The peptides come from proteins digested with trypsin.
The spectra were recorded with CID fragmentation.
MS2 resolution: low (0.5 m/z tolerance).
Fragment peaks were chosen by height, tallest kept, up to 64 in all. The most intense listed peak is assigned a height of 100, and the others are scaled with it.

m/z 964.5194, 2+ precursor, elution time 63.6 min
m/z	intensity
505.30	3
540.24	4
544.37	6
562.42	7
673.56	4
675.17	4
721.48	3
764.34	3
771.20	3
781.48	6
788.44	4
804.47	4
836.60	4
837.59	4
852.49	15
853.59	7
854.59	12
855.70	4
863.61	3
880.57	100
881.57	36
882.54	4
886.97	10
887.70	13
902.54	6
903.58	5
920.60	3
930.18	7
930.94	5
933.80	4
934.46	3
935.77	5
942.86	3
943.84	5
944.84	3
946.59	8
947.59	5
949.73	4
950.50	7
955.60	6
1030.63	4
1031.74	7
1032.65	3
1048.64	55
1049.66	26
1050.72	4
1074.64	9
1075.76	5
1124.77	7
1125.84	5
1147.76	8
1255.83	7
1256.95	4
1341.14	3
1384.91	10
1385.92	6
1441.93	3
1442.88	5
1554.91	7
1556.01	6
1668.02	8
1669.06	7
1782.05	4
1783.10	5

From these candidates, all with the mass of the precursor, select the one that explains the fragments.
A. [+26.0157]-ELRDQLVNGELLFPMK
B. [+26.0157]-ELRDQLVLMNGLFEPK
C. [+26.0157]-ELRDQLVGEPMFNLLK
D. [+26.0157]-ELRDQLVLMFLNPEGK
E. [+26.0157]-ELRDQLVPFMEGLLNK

E, i.e. [+26.0157]-ELRDQLVPFMEGLLNK. Matched ions (b and y): 8 for A, 12 for B, 11 for C, 13 for D and 18 for E.

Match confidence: fairly confident
Labelled peaks: 544.37 -> y5; 673.56 -> y6; 804.47 -> y7; 1048.64 -> y9; 1147.76 -> y10; 886.97 -> y15 2+; 781.48 -> b6; 880.57 -> b7; 1124.77 -> b9; 1255.83 -> b10; 1384.91 -> b11; 1441.93 -> b12; 1554.91 -> b13; 1668.02 -> b14; 1782.05 -> b15; 1030.63 -> y9-H2O; 1031.74 -> y9-NH3; 863.61 -> b7-NH3; 852.49 -> a7; 949.73 -> a8; 955.60 -> precursor-H2O 2+; 881.57 -> b7 13C; 1032.65 -> y9-NH3 13C; 1049.66 -> y9 13C; 1125.84 -> b9 13C; 1256.95 -> b10 13C; 1385.92 -> b11 13C; 1556.01 -> b13 13C; 1669.06 -> b14 13C; 1783.10 -> b15 13C